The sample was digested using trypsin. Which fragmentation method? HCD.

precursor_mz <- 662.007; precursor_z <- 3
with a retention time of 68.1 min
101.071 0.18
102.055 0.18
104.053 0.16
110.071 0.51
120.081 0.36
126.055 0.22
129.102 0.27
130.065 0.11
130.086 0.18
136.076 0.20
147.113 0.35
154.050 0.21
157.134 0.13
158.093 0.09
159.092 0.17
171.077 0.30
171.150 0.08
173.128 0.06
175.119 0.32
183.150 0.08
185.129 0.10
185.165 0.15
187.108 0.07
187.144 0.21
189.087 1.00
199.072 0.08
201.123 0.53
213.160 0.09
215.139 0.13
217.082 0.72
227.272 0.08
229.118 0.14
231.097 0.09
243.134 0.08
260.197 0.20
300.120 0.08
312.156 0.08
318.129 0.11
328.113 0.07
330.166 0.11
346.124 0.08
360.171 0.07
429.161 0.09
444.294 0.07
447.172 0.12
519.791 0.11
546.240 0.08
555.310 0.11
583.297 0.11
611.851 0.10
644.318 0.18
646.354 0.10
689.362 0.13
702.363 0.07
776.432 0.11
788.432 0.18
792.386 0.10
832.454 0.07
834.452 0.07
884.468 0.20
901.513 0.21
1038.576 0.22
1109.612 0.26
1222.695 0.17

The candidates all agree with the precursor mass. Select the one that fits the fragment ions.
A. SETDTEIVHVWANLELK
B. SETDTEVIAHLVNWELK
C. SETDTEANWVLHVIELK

B

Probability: 0.99
Ion assignments: 189.087 is a2; 217.082 is b2; 201.123 is int(EV-CO); 110.071 is imm H; 147.113 is y1; 129.102 is y1-H2O; 1109.612 is y9; 1038.576 is y8; 901.513 is y7; 260.197 is y2; 884.468 is y15++; 130.086 is y1-NH3; 102.055 is imm E; 788.432 is y6; 159.092 is imm W; 1222.695 is y10; 185.165 is int(VI-CO); 229.118 is int(EV); 215.139 is int(EL-CO); 157.134 is int(IA-CO); 689.362 is y5; 447.172 is int(ETDT); 318.129 is b3; 776.432 is y13++; 519.791 is y8++; 555.310 is y9++; 330.166 is int(TEV); 611.851 is y10++; 185.129 is int(IA); 213.160 is int(VI); 231.097 is int(ET); 346.124 is int(ETD); 199.072 is b2-H2O; 300.120 is b3-H2O; 243.134 is int(EL); 312.156 is int(TEV-H2O); 328.113 is int(ETD-H2O)